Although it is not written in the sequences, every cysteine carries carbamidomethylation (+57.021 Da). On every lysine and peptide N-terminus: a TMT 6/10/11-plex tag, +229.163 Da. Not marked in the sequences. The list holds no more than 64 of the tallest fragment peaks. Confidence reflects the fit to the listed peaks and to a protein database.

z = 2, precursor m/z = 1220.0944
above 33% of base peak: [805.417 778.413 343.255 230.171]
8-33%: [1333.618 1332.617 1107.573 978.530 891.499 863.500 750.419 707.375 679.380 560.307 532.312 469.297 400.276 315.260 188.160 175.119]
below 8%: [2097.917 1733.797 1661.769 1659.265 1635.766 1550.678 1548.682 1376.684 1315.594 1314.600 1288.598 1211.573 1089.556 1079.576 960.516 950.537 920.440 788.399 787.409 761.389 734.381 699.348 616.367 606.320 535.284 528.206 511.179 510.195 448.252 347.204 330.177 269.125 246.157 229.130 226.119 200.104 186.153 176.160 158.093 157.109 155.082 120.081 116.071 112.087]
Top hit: IGCFALSEPGNGSDAGAASTTAR (confidence 99%)
Mods: only the fixed ones
Molecular formula: C98[13C]4H164N29[15N]O37S
Calculated mass: 2438.1699 Da
Precursor error: +1.8 ppm
Matched intensity: 91%
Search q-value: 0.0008
Source protein: Short-chain specific acyl-CoA dehydrogenase, mitochondrial (Acads, Q07417)
Position in protein: 149-171
Organism: Mus musculus
Measured neutral mass: 2438.174 Da
Peak labels:
ion	m/z
imm R-NH3	112.09
imm F	120.08
int PG	155.08
y1-H2O	157.11
y1-NH3	158.09
y1	175.12
int AGA	200.10
y2-NH3	229.13
intact tag	230.17
y2	246.16
int PGN	269.13
a1	315.26
y3-NH3	330.18
b1	343.26
y3	347.20
b2	400.28
y4	448.25
int PGNGSD	528.21
a3	532.31
y5	535.28
b3	560.31
y6	606.32
a4	679.38
b4	707.38
y8	734.38
a5	750.42
b5	778.41
y9-H2O	787.41
y9	805.42
a6	863.50
b6	891.50
y10	920.44
a7	950.54
b7-H2O	960.52
b7	978.53
a8	1079.58
b8-H2O	1089.56
b8	1107.57
parent-NH3²⁺	1211.57
y15-H2O	1314.60
y15-NH3	1315.59
y15	1332.62
y15 13C	1333.62
y17	1548.68
y18	1661.77

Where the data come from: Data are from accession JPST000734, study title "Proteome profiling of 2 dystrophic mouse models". Taxonomy: Mus musculus. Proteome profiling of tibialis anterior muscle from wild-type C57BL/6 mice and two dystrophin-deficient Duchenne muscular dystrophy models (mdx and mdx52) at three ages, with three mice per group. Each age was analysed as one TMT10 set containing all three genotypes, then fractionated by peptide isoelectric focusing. Sample conditions: strain: C57BL/6 background; material: tibialis anterior muscle; health: mixed: healthy and Duchenne muscular dystrophy models; multiplexed genotypes: wild type, mdx, mdx52 (3 mice each); fraction: IEF fraction 36. The proteins were cleaved with trypsin. The spectra come from Q Exactive, and fragmentation was by HCD.